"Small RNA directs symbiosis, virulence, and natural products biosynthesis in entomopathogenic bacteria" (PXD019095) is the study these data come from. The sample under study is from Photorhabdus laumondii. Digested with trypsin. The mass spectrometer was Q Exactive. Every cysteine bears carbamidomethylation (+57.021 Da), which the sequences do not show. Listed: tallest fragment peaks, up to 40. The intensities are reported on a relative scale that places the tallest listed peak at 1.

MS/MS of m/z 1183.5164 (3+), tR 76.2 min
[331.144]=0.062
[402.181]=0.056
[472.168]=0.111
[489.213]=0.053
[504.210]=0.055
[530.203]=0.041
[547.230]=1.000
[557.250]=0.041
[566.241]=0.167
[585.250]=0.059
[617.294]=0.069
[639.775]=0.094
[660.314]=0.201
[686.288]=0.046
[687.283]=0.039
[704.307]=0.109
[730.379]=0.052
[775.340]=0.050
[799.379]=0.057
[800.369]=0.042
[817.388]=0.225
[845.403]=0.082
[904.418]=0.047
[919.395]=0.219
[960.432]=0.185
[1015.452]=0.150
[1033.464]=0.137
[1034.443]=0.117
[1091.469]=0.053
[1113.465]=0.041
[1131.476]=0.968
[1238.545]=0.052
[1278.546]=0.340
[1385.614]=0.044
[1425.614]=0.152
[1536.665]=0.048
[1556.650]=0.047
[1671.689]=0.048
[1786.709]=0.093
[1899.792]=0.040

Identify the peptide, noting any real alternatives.
1. AMQASSQISEPDYGALLDDMFFPDGSDIPCDR (prob. 0.99)

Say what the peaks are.
b3 (331.144), b4 (402.181), internal-PDGSD (472.168), b5 (489.213), internal-PDYGA (504.210), y4-17 (530.203), y4 (547.230), y10^2 (566.241), internal-PDGSDI (585.250), internal-PDYGAL (617.294), y11^2 (639.775), y5 (660.314), b7-18 (686.288), b7-17 (687.283), b7 (704.307), y6 (775.340), b8-18 (799.379), b8-17 (800.369), b8 (817.388), b9 (904.418), y8 (919.395), b10-18 (1015.452), b10 (1033.464), y10 (1131.476), y11 (1278.546), y12 (1425.614), b15 (1536.665), y13 (1556.650), y14 (1671.689), y15 (1786.709), y16 (1899.792)

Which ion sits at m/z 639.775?
m/z 639.775 is identified as y11^2, representing the last 11 residues (FPDGSDIPCDR), charge 2+.